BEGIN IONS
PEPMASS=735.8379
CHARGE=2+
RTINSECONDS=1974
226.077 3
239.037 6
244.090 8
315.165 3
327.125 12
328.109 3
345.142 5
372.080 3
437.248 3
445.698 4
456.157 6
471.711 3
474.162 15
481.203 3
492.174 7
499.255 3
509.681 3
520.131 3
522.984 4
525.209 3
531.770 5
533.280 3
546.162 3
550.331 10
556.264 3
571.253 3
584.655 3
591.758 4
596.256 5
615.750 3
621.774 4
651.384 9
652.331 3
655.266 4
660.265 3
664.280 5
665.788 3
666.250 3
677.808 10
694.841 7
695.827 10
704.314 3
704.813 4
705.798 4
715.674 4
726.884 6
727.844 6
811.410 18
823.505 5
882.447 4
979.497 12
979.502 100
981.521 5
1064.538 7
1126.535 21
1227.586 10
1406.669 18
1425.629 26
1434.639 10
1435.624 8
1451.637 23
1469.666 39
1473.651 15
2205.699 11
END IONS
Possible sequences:
* NETM(ox)PAC(cam)TIYVR 99%
Molecular formula: C61H99N17O21S2
Theoretical neutral mass: 1469.6643 Da
Intensity explained: 40%
Backbone bonds with an ion: 8 of 11
Precursor neutral mass: 1469.661 Da
Labelled peaks: y8 at 979.502; y9 at 1126.535; y6 at 811.410; b4-H2O at 474.162; b3-H2O at 327.125; y4 at 550.331; y10 at 1227.586; y5 at 651.384; b2 at 244.090; b4 at 492.174; b3 at 345.142; y7 at 882.447; y3 at 437.248; b3-NH3 at 328.109; b6 at 660.265

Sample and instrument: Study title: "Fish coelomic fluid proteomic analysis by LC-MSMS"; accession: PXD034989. The peptides result from digestion with trypsin. The data come from timsTOF Pro.